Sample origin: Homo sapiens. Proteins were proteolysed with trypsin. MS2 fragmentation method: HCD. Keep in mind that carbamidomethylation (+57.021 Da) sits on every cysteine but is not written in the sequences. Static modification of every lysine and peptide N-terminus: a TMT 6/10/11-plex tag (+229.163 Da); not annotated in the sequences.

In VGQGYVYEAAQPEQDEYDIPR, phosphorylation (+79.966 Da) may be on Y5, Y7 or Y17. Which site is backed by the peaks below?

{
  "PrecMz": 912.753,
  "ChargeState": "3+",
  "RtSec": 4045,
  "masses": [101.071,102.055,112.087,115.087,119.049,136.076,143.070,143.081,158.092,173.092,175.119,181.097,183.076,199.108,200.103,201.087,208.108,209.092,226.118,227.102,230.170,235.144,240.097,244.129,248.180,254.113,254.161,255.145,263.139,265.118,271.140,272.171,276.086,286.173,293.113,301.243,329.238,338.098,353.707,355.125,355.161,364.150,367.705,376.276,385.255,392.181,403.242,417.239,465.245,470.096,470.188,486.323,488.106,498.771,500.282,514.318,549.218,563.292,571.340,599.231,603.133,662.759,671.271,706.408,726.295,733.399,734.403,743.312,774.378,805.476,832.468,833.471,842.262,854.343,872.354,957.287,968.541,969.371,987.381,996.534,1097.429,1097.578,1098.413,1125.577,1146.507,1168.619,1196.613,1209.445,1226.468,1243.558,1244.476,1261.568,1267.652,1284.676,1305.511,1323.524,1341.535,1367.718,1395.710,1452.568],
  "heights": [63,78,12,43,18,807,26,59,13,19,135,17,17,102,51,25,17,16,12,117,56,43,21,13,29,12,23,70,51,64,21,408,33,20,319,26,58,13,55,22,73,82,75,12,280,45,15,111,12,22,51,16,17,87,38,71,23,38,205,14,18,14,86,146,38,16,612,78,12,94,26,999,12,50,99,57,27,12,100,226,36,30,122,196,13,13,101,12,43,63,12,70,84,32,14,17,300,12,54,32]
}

VGQGYVYEAAQPEQDEY[+79.9663]DIPR, with Y17 as the site. Localization to Y17 is in line with b(7) at 996.534, b(8) at 1125.577 and y(10) at 1341.535; localization to Y7 is not. With the modification on Y17 there is a fit to b(5) at 734.403, b(6) at 833.471 and y(10) at 1341.535; with it on Y5 there is not.

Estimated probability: 99%
Explained peaks:
ion	m/z
y(1)	175.119
y(2)	272.171
y(3)	385.255
y(4)	500.282
y(5)	743.312
y(6)	872.354
y(7)	987.381
y(9)	1244.476
y(10)	1341.535
y(10)(2+)	671.271
b(1)	329.238
b(3)	514.318
b(4)	571.340
b(5)	734.403
b(6)	833.471
b(7)	996.534
b(8)	1125.577
b(9)	1196.613
b(10)	1267.652
b(11)	1395.710
y(1)-17	158.092
y(2)-18	254.161
y(2)-17	255.145
y(6)-18	854.343
y(7)-18	969.371
y(8)-18	1097.429
y(8)-17	1098.413
y(8)-18(2+)	549.218
y(9)-18	1226.468
y(10)-18	1323.524
y(10)-17(2+)	662.759
y(11)-17	1452.568
a(1)	301.243
a(3)	486.323
a(5)	706.408
a(6)	805.476
a(7)	968.541
a(8)	1097.578
a(9)	1168.619
a(11)	1367.718
internal-AA-28	115.087
internal-AA	143.081
internal-EA-28	173.092
internal-EA-18	183.076
internal-PE-28	199.108
internal-AQ	200.103
internal-EA	201.087
internal-PE-18	209.092
internal-QP	226.118
internal-PE	227.102
internal-YV-28	235.144
internal-YV	263.139
internal-YE-28	265.118
internal-AAQ	271.140
internal-YE	293.113
internal-QPE	355.161
internal-YEA	364.150
internal-VYE	392.181
internal-DEY[+79.9663]-18	470.096
internal-PEQD	470.188
internal-DEY[+79.9663]	488.106
internal-PEQDE	599.231
internal-DEY[+79.9663]D	603.133
internal-PEQDEY[+79.9663]	842.262
imm Q	101.071
imm E	102.055
imm R-17	112.087
imm Y	136.076
whole tag	230.170